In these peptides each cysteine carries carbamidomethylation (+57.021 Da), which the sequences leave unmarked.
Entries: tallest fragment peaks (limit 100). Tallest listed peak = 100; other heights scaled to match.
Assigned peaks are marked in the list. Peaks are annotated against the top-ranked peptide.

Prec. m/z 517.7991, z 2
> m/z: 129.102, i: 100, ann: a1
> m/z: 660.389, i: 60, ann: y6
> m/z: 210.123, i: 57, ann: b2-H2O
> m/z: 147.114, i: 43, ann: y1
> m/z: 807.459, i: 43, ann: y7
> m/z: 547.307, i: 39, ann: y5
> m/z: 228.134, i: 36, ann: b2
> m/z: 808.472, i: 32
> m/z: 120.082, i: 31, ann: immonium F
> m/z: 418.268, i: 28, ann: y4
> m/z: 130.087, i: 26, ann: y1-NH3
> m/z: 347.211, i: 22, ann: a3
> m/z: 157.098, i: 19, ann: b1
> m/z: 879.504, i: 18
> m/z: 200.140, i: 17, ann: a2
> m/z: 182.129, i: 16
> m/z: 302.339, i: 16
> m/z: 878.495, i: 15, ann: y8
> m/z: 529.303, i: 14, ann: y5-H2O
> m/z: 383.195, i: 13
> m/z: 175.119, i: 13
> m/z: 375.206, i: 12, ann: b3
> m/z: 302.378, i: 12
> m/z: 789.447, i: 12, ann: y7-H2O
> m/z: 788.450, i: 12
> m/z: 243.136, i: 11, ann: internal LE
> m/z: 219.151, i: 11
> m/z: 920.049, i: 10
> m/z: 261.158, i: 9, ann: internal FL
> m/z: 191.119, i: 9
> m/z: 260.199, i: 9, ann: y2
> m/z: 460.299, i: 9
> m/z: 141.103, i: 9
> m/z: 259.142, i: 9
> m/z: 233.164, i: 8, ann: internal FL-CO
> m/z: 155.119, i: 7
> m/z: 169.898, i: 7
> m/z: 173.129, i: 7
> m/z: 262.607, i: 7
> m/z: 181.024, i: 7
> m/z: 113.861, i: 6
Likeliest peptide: (fo)-KAFLEASIK (85%)
Modifications: formylation on the N-terminus | Chemical formula: C48H79N11O14 | Calculated mass: 1033.5808 Da | Matched intensity: 73% | Cleavages seen: 7 of 8 | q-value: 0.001 | Protein match: Mitochondrial 2-methylisocitrate lyase ICL2 (ICL2, Q12031) | Neutral mass: 1033.584 Da | Order not shown by the fragments: A6-S7

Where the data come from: Source species: Saccharomyces cerevisiae. The sample: material: isolated mitochondria; extract: digitonin-solubilised protein complexes, blue native gel slice; fraction: gel slice 113. Digested with trypsin. Instrument: Orbitrap Exploris 480.